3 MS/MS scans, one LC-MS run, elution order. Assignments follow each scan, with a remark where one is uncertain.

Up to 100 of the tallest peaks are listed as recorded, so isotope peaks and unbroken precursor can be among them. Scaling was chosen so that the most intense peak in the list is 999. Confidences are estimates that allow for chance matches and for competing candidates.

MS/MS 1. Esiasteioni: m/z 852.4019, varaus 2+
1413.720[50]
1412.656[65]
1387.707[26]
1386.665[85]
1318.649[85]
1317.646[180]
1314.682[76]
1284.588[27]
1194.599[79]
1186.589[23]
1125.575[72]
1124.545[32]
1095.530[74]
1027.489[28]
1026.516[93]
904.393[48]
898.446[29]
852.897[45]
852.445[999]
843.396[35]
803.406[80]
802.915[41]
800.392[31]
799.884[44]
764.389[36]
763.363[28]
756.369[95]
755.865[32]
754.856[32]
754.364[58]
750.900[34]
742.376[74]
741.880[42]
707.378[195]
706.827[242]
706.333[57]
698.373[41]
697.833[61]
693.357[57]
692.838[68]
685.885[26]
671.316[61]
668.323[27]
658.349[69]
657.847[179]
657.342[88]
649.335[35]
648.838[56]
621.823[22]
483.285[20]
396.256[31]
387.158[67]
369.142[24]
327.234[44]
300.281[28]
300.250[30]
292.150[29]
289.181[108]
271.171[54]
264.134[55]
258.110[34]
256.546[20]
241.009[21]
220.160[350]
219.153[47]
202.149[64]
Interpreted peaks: y3 +VSS at 292.150; y9 at 904.393; y13 at 1317.646; b2 +SK(+4) at 220.160; b3 +S(ph) at 387.158; b9 at 1026.516; b11 +EE at 1284.588; b12(2+) +G at 671.316; b13 +A at 1412.656; b13(2+) at 706.827; b14(2+) +V at 756.369; b15(2+) +S at 799.884; y14-H3PO4 at 1386.665; b2-H2O at 202.149; b3-H3PO4 at 289.181; b3-H2O at 369.142; b5-H3PO4 at 483.285; b13-H3PO4 at 1314.682; b13-H3PO4(2+) at 657.847; b13-H2O(2+) at 697.833; b14-H3PO4(2+) at 707.378; b15-H3PO4(2+) at 750.900; parent-H3PO4(2+) at 803.406; parent-H2O(2+) at 843.396; internal EGA at 258.110; internal PPK(+4) at 327.234; b13-H3PO4(2+) 13C at 658.349; b15(2+) 13C at 800.392; y13 13C at 1318.649
Suggested sequence: SK(+4)S(ph)PPK(+4)SPEEEGAVSS
Confidence: 95%
Lower-ranked matches: -
Source protein: Serine/arginine-rich splicing factor 2 (SRSF2, Q01130)

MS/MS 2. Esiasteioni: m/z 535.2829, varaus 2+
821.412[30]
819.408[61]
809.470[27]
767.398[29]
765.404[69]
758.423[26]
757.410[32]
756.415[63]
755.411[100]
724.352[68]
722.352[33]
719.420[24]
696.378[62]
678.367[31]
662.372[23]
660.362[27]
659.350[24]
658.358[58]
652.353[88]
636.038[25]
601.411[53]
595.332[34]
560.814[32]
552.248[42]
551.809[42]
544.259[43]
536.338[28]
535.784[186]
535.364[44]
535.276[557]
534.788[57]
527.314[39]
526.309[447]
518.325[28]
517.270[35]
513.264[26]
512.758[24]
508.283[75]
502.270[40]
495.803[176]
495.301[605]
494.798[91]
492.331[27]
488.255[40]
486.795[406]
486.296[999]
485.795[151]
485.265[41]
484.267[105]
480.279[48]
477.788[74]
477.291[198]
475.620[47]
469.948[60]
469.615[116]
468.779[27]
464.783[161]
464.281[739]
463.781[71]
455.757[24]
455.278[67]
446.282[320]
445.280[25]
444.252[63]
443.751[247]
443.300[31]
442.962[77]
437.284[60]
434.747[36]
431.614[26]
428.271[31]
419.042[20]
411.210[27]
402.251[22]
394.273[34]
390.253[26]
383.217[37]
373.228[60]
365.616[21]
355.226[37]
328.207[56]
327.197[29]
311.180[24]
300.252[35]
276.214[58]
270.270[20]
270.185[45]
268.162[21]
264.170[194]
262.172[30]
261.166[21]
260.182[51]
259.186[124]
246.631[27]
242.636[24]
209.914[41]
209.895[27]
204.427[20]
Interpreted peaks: y2 +FR(+6) at 328.207; y4 +PT at 526.309; b2 +IR(+6) at 276.214; b4 +TS(ph) at 544.259; y2-NH3 at 311.180; y5-H3PO4 at 595.332; y6-H3PO4 at 696.378; b2-NH3 at 259.186; b4-H3PO4 at 446.282; b6-H2O at 724.352; parent-H3PO4(2+) at 486.296; parent-H3PO4(2+) 13C at 486.795; y4 13C at 527.314
Suggested sequence: IR(+6)TS(ph)PTFR(+6)
Confidence: 25%
Lower-ranked matches: -

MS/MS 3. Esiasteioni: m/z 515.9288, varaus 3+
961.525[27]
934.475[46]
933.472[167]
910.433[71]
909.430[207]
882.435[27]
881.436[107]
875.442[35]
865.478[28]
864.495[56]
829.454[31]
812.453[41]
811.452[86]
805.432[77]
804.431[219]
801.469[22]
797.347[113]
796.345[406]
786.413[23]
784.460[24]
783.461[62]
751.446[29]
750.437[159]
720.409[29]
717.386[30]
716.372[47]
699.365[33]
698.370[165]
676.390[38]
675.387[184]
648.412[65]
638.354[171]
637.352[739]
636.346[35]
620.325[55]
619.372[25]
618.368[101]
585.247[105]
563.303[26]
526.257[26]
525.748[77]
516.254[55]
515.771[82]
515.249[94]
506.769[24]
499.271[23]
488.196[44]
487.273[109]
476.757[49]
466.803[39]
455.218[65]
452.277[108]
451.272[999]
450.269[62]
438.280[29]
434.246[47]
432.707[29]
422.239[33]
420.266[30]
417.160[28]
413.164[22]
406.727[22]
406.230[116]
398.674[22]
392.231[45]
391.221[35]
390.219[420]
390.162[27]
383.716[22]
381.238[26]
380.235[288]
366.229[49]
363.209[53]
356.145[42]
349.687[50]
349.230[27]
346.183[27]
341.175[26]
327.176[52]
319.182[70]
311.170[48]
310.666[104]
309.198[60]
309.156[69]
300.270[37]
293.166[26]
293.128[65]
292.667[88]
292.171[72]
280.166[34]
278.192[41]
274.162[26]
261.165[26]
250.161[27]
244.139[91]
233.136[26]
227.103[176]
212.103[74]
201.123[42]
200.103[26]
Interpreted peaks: y2 +QR(+6) at 309.198; y3 +A at 380.235; y4 +A at 451.272; y5 +W at 637.352; y5(2+) at 319.182; y6 +L at 750.437; y8 +PN at 961.525; b2 +SR(+6) at 250.161; b3 +S(ph) at 417.160; b4 +A at 488.196; b5 +P at 585.247; b5(2+) at 293.128; b7 +PN at 796.345; b7(2+) at 398.674; b8 +L at 909.430; b8(2+) at 455.218; y2-NH3 at 292.171; y3-NH3 at 363.209; y4-NH3 at 434.246; y5-NH3 at 620.325; y5-NH3(2+) at 310.666; b2-NH3 at 233.136; b4-H3PO4 at 390.219; b5-H3PO4 at 487.273; b5-H3PO4(2+) at 244.139; b6-H3PO4(2+) at 292.667; b7-H3PO4 at 698.370; b7-H3PO4(2+) at 349.687; b7-NH3(2+) at 390.162; b8-H3PO4 at 811.452; b8-H3PO4(2+) at 406.230; b9-H3PO4(2+) at 499.271; a8 at 881.436; internal AQ at 200.103; internal PN at 212.103; internal PPN at 309.156; internal PPNL at 422.239; b6-H3PO4(2+) 13C at 293.166; y5-NH3(2+) 13C at 311.170; y3 13C at 381.238; b4-H3PO4 13C at 391.221; b8-H3PO4(2+) 13C at 406.727; y4 13C at 452.277; y5 13C at 638.354; y6 13C at 751.446; b7 13C at 797.347; b8-H3PO4 13C at 812.453; a8 13C at 882.435; b8 13C at 910.433
Suggested sequence: SR(+6)S(ph)APPNLWAAQR(+6)
Confidence: 95%
Lower-ranked matches: -
Source protein: Bcl2-associated agonist of cell death (BAD, Q92934)

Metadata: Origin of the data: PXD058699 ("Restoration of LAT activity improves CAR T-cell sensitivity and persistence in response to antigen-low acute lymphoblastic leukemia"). Organism: Homo sapiens. The study asks why CD22BBz CAR T-cells respond poorly to antigen-low leukemia, using SILAC phosphoproteomics. CD22BBz CAR Jurkat cells were co-incubated for 15 minutes with NALM6 cells expressing wild-type or low CD22. Heavy and light CAR-Jurkat cells were mixed per replicate, with label-flip in two of four replicates. Recorded for this sample: strain: Jurkat (CD22BBz CAR clone) co-incubated with NALM6; material: cells; time: 15 min co-incubation; extract: phosphopeptides (TiO2 and Fe-NTA enrichment); fraction: high pH fraction 5. Protein digestion was performed with trypsin. Mass spectrometer: Q Exactive HF-X. Fragmentation method: HCD.